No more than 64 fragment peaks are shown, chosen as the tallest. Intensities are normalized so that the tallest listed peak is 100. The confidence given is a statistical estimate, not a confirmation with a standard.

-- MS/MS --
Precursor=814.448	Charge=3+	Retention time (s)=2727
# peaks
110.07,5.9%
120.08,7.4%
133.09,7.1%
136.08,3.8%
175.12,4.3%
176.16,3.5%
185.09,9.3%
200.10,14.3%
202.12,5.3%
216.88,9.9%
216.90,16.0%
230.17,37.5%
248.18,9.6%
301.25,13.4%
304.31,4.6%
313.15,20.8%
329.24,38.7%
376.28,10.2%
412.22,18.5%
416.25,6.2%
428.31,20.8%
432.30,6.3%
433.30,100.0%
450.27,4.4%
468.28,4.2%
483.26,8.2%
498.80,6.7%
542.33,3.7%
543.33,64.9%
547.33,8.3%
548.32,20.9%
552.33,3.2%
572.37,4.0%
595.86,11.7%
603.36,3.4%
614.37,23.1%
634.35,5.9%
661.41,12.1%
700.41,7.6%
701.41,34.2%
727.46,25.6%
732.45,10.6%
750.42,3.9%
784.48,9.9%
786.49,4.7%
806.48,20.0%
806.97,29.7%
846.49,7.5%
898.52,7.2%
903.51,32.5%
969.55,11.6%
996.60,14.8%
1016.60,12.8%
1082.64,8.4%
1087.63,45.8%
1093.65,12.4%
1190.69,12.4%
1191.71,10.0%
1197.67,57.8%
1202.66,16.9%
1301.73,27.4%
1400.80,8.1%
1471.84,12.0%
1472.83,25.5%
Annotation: 376.28 -> y1+, 450.27 -> y6++, 996.60 -> y7+, 498.80 -> y7++, 1093.65 -> y8+, 547.33 -> y8++, 1190.69 -> y9+, 595.86 -> y9++, 185.09 -> b2+, 313.15 -> b3+, 412.22 -> b4+, 483.26 -> b5+, 784.48 -> y5-H2O+, 230.17 -> intact tag
Match: (ac)-AAQVAPAAASSLGNPPPPPSELK(tmt)
Assignment confidence: high, 90%
Calculated monoisotopic mass: 2440.3165 Da
Bond coverage: 9 of 22
From protein: AT-rich interaction domain 1A (Arid1a, D4A3E3)
Position in protein: 2-24
Protein's organism: Rattus norvegicus
Neutral mass: 2440.322 Da
Stretches of unproven order: A1-A2, P6-N14, P18-L22

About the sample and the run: The origin of the sample is Rattus norvegicus. Conditions of this sample: material: adenohypophysis; multiplexed conditions: negative control and GnRH (gonadorelin) treated. Enzyme used for proteolysis: trypsin. MS2 spectra: HCD, acquired on Q Exactive HF.